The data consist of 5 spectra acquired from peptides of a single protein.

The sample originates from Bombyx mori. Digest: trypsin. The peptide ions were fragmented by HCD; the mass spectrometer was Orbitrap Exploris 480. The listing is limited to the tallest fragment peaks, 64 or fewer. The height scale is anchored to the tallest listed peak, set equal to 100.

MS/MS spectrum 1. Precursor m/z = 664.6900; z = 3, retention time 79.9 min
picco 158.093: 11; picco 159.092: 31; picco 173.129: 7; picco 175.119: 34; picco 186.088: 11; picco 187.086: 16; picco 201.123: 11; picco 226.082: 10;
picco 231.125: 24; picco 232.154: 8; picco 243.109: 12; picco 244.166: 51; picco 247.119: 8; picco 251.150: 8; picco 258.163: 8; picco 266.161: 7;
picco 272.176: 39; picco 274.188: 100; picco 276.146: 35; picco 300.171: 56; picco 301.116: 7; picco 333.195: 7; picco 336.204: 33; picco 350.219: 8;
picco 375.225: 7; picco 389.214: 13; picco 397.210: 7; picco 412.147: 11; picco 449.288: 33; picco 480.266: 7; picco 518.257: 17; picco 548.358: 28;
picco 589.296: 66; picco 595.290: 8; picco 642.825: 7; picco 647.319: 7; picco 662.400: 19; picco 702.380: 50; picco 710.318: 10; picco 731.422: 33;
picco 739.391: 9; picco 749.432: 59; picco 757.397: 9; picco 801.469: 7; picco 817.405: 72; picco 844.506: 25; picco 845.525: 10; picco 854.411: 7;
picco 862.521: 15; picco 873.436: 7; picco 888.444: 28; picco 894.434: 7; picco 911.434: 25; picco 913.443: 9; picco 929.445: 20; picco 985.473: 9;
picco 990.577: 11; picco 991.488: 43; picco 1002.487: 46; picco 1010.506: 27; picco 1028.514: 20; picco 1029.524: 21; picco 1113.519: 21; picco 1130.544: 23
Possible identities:
#1 VVHLVNSIQNADIAEDVR [99%]
Annotation: [(158.093, "y1-NH3"), (173.129, "internal SI-CO"), (175.119, "y1"), (186.088, "internal NA"), (201.123, "internal SI"), (243.109, "internal QN"), (251.150, "internal HL"), (274.188, "y2"), (301.116, "internal NAD"), (336.204, "b3"), (350.219, "internal VHL"), (389.214, "y3"), (449.288, "b4"), (518.257, "y4"), (548.358, "b5"), (589.296, "y5"), (662.400, "b6"), (702.380, "y6"), (731.422, "b7-H2O"), (749.432, "b7"), (817.405, "y7"), (844.506, "b8-H2O"), (862.521, "b8"), (888.444, "y8"), (990.577, "b9"), (1002.487, "y9"), (1113.519, "y10-NH3"), (1130.544, "y10")]

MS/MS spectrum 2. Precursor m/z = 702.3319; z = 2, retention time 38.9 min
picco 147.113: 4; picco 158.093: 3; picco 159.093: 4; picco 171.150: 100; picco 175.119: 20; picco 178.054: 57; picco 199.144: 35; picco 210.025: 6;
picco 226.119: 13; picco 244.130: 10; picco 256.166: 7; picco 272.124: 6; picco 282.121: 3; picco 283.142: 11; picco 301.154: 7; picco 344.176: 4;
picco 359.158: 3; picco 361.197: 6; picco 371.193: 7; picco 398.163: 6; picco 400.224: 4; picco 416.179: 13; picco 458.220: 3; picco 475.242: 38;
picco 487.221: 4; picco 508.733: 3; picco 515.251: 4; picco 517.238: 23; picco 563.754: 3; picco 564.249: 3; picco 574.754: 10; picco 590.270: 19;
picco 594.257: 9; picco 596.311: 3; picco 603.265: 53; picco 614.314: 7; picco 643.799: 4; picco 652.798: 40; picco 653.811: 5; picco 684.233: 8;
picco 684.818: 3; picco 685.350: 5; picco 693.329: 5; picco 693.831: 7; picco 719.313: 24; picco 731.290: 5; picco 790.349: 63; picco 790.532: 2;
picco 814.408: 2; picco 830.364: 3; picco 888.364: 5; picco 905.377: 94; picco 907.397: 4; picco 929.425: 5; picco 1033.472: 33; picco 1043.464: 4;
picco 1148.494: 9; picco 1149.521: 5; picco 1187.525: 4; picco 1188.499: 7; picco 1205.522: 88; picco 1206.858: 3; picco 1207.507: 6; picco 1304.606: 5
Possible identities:
#1 VVGDKDAEDNWR [99%]
Annotation: [(158.093, "y1-NH3"), (159.093, "imm(W)"), (171.150, "a2"), (175.119, "y1"), (199.144, "b2"), (244.130, "internal DK"), (256.166, "b3"), (272.124, "internal VGD"), (301.154, "internal GDK"), (344.176, "y2-NH3"), (359.158, "internal DKD"), (361.197, "y2"), (371.193, "b4"), (416.179, "internal GDKD"), (458.220, "y3-NH3"), (475.242, "y3"), (517.238, "y8^2+"), (574.754, "y9^2+"), (590.270, "y4"), (594.257, "y10-H2O^2+"), (596.311, "b6-H2O"), (603.265, "y10^2+"), (614.314, "b6"), (643.799, "y11-H2O^2+"), (652.798, "y11^2+"), (685.350, "b7"), (693.329, "p-H2O^2+"), (693.831, "p-H2O^2+ isotope"), (719.313, "y5"), (790.349, "y6"), (905.377, "y7"), (929.425, "b9"), (1033.472, "y8"), (1043.464, "b10"), (1148.494, "y9"), (1188.499, "y10-NH3"), (1205.522, "y10")]

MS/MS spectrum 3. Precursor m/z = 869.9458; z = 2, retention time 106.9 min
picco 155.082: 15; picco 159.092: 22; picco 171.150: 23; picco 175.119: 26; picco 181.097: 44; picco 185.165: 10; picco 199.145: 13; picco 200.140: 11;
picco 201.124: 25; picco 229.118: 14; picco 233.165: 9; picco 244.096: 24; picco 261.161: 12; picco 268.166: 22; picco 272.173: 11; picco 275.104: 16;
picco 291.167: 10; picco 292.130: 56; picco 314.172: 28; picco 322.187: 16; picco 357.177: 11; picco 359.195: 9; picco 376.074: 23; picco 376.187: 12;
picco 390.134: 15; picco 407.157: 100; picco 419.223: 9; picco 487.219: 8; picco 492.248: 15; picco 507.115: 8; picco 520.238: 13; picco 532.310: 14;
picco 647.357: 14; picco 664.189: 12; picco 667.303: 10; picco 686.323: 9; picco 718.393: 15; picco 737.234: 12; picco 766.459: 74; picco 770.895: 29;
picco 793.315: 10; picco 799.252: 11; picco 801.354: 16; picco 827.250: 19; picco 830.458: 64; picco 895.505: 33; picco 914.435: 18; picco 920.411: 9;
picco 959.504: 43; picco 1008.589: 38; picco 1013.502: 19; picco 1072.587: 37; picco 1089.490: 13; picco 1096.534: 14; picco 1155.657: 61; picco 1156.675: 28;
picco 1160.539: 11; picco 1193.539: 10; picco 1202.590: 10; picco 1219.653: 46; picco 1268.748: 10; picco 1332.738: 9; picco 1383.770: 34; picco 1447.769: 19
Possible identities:
#1 YQDIFLEPM[Oxidation]LNALR [99%]
Annotation: [(175.119, "y1"), (275.104, "b2-NH3"), (292.130, "b2"), (357.177, "internal QDI"), (376.187, "internal DIF"), (390.134, "b3-NH3"), (407.157, "b3"), (492.248, "a4"), (520.238, "b4"), (667.303, "b5"), (766.459, "y7-CH4SO"), (830.458, "y7"), (895.505, "y8-CH4SO"), (959.504, "y8"), (1008.589, "y9-CH4SO"), (1072.587, "y9"), (1155.657, "y10-CH4SO"), (1219.653, "y10"), (1268.748, "y11-CH4SO"), (1332.738, "y11"), (1383.770, "y12-CH4SO"), (1447.769, "y12")]

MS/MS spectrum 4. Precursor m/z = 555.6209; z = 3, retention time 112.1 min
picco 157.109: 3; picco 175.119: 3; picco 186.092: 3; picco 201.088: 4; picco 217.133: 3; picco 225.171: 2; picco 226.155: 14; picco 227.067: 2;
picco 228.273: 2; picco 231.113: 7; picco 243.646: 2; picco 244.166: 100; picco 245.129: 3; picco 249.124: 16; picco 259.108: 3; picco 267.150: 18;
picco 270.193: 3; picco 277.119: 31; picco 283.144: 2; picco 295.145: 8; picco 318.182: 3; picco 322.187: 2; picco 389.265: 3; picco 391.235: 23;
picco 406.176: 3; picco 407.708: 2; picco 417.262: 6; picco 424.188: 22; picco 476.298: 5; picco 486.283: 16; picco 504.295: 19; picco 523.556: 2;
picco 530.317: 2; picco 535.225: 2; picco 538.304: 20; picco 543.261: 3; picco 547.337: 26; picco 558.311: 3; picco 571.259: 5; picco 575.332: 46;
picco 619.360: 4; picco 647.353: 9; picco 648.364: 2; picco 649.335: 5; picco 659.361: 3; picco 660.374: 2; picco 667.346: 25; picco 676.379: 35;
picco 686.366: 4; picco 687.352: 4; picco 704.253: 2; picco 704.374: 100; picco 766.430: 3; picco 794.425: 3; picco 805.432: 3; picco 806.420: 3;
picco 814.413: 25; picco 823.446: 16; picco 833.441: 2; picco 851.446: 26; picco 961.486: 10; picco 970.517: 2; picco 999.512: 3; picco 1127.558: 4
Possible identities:
#1 RLFSAEFFEFFPK [99%]
Annotation: [(201.088, "internal AE"), (217.133, "internal FP-CO"), (226.155, "y2-H2O"), (243.646, "b4-H2O^2+"), (244.166, "y2"), (245.129, "internal FP"), (249.124, "internal EF-CO"), (259.108, "internal EF-H2O"), (267.150, "internal FF-CO"), (270.193, "b2"), (277.119, "internal EF"), (295.145, "internal FF"), (389.265, "a3"), (391.235, "y3"), (406.176, "internal EFF-H2O"), (407.708, "y6^2+"), (417.262, "b3"), (424.188, "internal EFF"), (476.298, "a4"), (486.283, "b4-H2O"), (504.295, "b4"), (538.304, "y4"), (547.337, "a5"), (558.311, "b5-NH3"), (571.259, "internal FFEF"), (575.332, "b5"), (649.335, "y5-H2O"), (667.346, "y5"), (676.379, "a6"), (686.366, "b6-H2O"), (687.352, "b6-NH3"), (704.374, "b6"), (814.413, "y6"), (823.446, "a7"), (833.441, "b7-H2O"), (851.446, "b7"), (961.486, "y7"), (1127.558, "b9")]

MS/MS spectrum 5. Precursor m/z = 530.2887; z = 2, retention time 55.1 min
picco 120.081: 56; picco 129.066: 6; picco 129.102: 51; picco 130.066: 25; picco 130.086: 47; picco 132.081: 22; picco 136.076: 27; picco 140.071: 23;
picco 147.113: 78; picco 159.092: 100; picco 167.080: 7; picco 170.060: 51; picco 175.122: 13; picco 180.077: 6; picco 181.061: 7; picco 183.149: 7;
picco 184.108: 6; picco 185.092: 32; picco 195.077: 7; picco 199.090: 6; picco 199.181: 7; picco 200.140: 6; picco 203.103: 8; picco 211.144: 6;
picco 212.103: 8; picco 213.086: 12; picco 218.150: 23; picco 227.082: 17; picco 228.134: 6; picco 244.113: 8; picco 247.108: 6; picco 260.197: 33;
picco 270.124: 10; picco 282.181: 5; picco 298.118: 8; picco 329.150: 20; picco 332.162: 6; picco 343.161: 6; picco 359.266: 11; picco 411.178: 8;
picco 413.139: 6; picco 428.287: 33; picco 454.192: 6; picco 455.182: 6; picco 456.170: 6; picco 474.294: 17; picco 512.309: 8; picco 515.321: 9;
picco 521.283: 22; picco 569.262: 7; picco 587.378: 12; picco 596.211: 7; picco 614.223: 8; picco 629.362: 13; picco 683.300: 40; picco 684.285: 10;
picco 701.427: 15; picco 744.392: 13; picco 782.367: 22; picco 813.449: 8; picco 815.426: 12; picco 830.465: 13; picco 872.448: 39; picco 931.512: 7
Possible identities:
#1 QTENLDVIK [99%]
Annotation: [(129.102, "y1-H2O"), (130.086, "y1-NH3"), (147.113, "y1"), (212.103, "b2-H2O"), (213.086, "b2-NH3"), (260.197, "y2"), (343.161, "internal NLD"), (359.266, "y3"), (456.170, "b4-NH3"), (474.294, "y4"), (521.283, "p-H2O^2+"), (569.262, "b5-NH3"), (587.378, "y5"), (683.300, "b6-H2O"), (684.285, "b6-NH3"), (701.427, "y6"), (782.367, "b7-H2O"), (830.465, "y7"), (931.512, "y8")]
Likely interfering peptide: WGADNSPLAK, 2+, precursor 529.77. Ions: y2 218.150, y4 428.287, y5 515.321, y6 629.362, y7 744.392, y8 815.426, y9 872.448

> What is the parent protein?
TOG domain-containing protein (A0A8R2M1S6).

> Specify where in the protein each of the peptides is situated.
VVHLVNSIQNADIAEDVR (39-56), RLFSAEFFEFFPK (65-77), QTENLDVIK (163-171), VVGDKDAEDNWR (263-274), YQDIFLEPMLNALR (902-915).

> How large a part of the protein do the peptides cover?
6%, that is 66 of 1094 residues.